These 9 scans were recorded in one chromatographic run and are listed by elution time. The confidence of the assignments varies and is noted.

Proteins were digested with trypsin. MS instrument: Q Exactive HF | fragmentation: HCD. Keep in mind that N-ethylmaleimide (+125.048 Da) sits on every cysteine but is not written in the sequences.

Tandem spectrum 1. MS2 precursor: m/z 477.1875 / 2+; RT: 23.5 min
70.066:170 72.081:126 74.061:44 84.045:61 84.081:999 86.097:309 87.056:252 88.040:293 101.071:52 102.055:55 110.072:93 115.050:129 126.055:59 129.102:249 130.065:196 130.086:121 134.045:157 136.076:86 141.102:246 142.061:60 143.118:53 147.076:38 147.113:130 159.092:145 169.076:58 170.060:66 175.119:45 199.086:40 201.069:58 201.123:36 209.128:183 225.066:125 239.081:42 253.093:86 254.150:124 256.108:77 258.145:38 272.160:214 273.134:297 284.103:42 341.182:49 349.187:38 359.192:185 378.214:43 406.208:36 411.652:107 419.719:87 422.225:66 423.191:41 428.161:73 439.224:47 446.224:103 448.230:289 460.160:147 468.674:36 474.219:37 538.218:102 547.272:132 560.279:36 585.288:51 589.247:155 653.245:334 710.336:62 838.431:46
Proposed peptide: NWDDM(+15.99)EK (prob. 0.85); alternatively something else (prob. 0.15)
Modifications: oxidation on M5 | Cleavages seen: 4 of 6
What each peak is:
y1	147.113
y3	423.191
y4	538.218
y5	653.245
y1-H2O	129.102
y1-NH3	130.086
y2-H2O	258.145
y3-CH4SO	359.192
y4-CH4SO	474.219
y5-CH4SO	589.247
y6-NH3 2+	411.652
b2-NH3	284.103
a1	87.056
a2	273.134
precursor-NH3 2+	468.674
Imm-E-H2O	84.045
Imm-K-NH3	84.081
Imm-D	88.040
Imm-E	102.055
Imm-W	159.092

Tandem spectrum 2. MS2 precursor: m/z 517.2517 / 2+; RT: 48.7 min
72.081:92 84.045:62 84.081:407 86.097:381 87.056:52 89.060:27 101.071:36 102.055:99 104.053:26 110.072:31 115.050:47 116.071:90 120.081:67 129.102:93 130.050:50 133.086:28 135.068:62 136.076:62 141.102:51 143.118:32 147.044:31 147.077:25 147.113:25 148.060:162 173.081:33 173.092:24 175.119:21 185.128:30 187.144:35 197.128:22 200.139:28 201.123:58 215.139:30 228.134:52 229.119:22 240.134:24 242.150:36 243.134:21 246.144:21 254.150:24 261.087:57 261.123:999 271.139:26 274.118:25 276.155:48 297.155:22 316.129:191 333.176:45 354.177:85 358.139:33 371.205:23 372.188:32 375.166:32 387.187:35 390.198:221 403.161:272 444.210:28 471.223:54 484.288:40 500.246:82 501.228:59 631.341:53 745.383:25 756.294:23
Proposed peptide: TGFNLGSDGR(+10.01) (prob. 0.25); alternatively something else (prob. 0.75)
What each peak is:
y1	185.128
y2	242.150
y4	444.210
y5	501.228
b4-NH3	403.161
Imm-L/I	86.097
Imm-N	87.056
Imm-F	120.081

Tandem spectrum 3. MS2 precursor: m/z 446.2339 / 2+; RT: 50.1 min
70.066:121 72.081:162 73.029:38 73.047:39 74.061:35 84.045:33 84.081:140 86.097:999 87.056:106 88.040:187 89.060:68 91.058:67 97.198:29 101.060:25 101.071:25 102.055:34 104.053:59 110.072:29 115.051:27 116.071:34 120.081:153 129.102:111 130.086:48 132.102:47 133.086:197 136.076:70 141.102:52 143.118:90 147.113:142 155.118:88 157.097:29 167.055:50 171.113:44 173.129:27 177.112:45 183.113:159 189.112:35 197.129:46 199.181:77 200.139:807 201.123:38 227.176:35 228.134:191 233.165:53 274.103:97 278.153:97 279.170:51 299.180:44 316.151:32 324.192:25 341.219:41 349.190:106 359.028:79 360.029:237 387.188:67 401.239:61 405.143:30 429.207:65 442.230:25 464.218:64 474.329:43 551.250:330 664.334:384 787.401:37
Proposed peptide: NIISDAMK (prob. 0.50); alternatively NLISDAMK (prob. 0.50)
The I/L forms fit the peaks equally well.
What each peak is, taking the likeliest candidate:
y1	147.113
y2	278.153
y3	349.190
y4	464.218
y5	551.250
y6	664.334
b2	228.134
b3	341.219
y1-H2O	129.102
y1-NH3	130.086
b3-NH3	324.192
a1	87.056
a2	200.139
IS-CO internal	173.129
IS-H2O internal	183.113
II-CO internal	199.181
IS internal	201.123
II internal	227.176
SDA internal	274.103
ISD internal	316.151
ISDA internal	387.188
SDAM internal	405.143
Imm-K-NH3	84.081
Imm-L/I	86.097
Imm-D	88.040
Imm-M	104.053

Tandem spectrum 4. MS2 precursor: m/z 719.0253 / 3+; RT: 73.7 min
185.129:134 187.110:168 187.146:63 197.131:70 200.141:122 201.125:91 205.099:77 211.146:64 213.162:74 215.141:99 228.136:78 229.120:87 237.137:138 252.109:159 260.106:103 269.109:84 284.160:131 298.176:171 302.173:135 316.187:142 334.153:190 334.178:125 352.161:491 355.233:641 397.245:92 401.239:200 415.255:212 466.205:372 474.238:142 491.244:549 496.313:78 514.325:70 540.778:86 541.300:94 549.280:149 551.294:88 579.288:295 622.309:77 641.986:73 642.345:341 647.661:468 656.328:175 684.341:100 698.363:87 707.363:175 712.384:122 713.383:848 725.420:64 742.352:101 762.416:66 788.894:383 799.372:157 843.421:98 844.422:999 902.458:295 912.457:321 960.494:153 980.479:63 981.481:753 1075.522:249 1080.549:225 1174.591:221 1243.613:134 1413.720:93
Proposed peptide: DVHNIYGLYVHMATADGLR(+10.01) (prob. 0.99)
Modifications: a heavy SILAC label on R19 | Cleavages seen: 15 of 18
What each peak is:
y1	185.129
y3	355.233
y5	541.300
y6	642.345
y7	713.383
y8	844.422
y9	981.481
y9 2+	491.244
y10	1080.549
y10 2+	540.778
y11	1243.613
y11 2+	622.309
y13	1413.720
y13 2+	707.363
y14 2+	788.894
y16 2+	902.458
y17 3+	647.661
b3	352.161
b4	466.205
b5	579.288
b6	742.352
b7	799.372
b8	912.457
b9	1075.522
b10	1174.591
b11 2+	656.328
y13-H2O 2+	698.363
b3-H2O	334.153
a2	187.110
a5	551.294
NI-CO internal	200.141
NI internal	228.136
VH internal	237.137
HN internal	252.109
HM internal	269.109
IYG internal	334.178

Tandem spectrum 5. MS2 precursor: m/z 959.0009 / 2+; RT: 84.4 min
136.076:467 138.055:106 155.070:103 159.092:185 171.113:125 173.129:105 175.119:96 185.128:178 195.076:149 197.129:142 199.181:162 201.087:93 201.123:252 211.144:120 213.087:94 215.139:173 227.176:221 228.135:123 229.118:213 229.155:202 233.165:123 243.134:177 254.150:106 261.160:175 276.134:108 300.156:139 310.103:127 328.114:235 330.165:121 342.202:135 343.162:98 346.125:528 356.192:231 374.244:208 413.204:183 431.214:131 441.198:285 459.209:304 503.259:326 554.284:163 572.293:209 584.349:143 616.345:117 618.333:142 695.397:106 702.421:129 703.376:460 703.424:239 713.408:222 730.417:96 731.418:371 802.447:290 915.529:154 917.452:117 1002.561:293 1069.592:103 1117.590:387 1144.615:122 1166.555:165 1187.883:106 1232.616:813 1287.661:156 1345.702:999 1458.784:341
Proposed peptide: ETDLLLDDSLVSIFGNR(+10.01) (prob. 0.99)
Modifications: a heavy SILAC label on R17 | Cleavages seen: 13 of 16
What each peak is:
y1	185.128
y3	356.192
y4	503.259
y5	616.345
y6	703.376
y7	802.447
y8	915.529
y9	1002.561
y10	1117.590
y11	1232.616
y12	1345.702
y13	1458.784
b3	346.125
b4	459.209
b5	572.293
b2-H2O	213.087
b3-H2O	328.114
b4-H2O	441.198
b5-H2O	554.284
a4	431.214
SL-CO internal	173.129
LL-CO internal	199.181
SL internal	201.123
LL internal	227.176
DL internal	229.118
IF-CO internal	233.165
IF internal	261.160
TDL internal	330.165
DLL internal	342.202

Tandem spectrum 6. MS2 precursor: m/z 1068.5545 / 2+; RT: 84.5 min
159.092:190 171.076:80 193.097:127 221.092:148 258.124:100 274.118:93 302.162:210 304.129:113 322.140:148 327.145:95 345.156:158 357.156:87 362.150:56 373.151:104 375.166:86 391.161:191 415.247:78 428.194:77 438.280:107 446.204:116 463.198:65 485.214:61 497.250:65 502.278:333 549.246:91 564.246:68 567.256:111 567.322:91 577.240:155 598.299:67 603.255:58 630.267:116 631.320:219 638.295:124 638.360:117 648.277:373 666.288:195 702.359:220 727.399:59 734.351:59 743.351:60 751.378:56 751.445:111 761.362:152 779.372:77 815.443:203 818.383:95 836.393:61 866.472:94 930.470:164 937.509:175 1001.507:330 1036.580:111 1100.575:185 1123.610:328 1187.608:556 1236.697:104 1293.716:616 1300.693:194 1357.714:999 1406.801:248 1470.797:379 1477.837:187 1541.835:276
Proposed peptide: GYTSWAIGLSVADLAESIM(+15.99)K(+8.01) (prob. 0.90)
Modifications: oxidation on M19 and a heavy SILAC label on K20 | Cleavages seen: 16 of 19
What each peak is:
y2	302.162
y3	415.247
y4	502.278
y5	631.320
y6	702.359
y7	815.443
y8	930.470
y9	1001.507
y10	1100.575
y11	1187.608
y12	1300.693
y13	1357.714
y14	1470.797
y15	1541.835
b2	221.092
b3	322.140
b6	666.288
b7	779.372
b8	836.393
y4-CH4SO	438.280
y5-CH4SO	567.322
y6-CH4SO	638.360
y7-CH4SO	751.445
y8-CH4SO	866.472
y9-CH4SO	937.509
y10-CH4SO	1036.580
y11-CH4SO	1123.610
y12-CH4SO	1236.697
y13-CH4SO	1293.716
y14-CH4SO	1406.801
y15-CH4SO	1477.837
b3-H2O	304.129
b4-H2O	391.161
b5-H2O	577.240
b6-H2O	648.277
b7-H2O	761.362
b8-H2O	818.383
a2	193.097
a6	638.295
a7	751.378
WA internal	258.124
SW internal	274.118
SWA-H2O internal	327.145
SWA internal	345.156
TSW-H2O internal	357.156
TSW internal	375.166
TSWA internal	446.204
Imm-W	159.092

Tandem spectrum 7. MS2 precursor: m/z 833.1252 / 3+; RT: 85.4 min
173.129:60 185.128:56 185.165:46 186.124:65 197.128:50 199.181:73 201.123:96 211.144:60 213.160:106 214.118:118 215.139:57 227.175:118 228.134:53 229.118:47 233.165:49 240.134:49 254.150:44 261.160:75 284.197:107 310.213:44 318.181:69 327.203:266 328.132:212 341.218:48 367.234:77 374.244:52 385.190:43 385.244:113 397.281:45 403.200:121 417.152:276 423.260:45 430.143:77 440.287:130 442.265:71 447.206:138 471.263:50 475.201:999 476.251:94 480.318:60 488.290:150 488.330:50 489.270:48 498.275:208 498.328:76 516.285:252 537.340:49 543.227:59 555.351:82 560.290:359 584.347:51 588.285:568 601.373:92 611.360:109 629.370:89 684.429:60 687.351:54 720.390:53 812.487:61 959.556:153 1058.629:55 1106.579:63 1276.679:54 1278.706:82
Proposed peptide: LR(+10.01)DPEVVASELGYVFQAITLTR(+10.01) (prob. 0.90)
Modifications: a heavy SILAC label on R2 and a heavy SILAC label on R22 | Cleavages seen: 10 of 21
What each peak is:
y1	185.128
y6	684.429
y7	812.487
y8	959.556
y9	1058.629
y11	1278.706
b6	720.390
b9 2+	489.270
b10	1106.579
b12	1276.679
a3	367.234

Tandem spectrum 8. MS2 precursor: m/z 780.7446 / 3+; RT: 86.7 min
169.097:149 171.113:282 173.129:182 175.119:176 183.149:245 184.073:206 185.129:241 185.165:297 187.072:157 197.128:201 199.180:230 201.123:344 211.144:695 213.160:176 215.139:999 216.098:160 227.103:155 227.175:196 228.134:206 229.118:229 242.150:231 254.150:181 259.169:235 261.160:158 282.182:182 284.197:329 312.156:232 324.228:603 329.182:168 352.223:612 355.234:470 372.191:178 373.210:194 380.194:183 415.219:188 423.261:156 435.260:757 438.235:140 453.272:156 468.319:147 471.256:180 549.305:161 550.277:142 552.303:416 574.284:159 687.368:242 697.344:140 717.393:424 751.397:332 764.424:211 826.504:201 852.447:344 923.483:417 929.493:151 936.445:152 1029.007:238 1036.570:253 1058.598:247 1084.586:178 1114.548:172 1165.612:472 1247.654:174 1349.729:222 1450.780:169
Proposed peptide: ADIWSFGITAIELATGAAPYHK(+8.01) (prob. 0.90)
Modifications: a heavy SILAC label on K22 | Cleavages seen: 9 of 21
What each peak is:
y4	552.303
y7	751.397
y8	852.447
y9	923.483
y10	1036.570
y11	1165.612
y13	1349.729
y14	1450.780
b2	187.072

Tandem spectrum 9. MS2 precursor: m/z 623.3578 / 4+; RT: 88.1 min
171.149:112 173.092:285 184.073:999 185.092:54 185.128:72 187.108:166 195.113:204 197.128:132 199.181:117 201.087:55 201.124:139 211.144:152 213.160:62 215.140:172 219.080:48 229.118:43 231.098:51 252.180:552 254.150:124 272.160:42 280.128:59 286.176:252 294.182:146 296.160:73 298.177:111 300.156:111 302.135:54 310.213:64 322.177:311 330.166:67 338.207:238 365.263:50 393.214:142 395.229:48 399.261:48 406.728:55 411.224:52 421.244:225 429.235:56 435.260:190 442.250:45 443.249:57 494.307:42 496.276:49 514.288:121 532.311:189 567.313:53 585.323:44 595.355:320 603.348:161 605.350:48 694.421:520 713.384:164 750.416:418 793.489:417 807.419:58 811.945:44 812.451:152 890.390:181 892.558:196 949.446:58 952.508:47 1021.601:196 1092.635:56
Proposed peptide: TALLDAAGVASLLTTAEVVVTEIPK(+8.01) (prob. 0.99)
Modifications: a heavy SILAC label on K25 | Cleavages seen: 16 of 24
What each peak is:
y2	252.180
y3	365.263
y4	494.307
y5	595.355
y6	694.421
y7	793.489
y8	892.558
y9	1021.601
y10	1092.635
b2	173.092
b3	286.176
b4	399.261
b5	514.288
b6	585.323
b8	713.384
b9	812.451
b5-H2O	496.276
b6-H2O	567.313
b11-H2O	952.508
ASL-H2O internal	254.150
ASL internal	272.160
LDA internal	300.156
TAE internal	302.135
VTE internal	330.166
VVTE internal	429.235
VTEI internal	443.249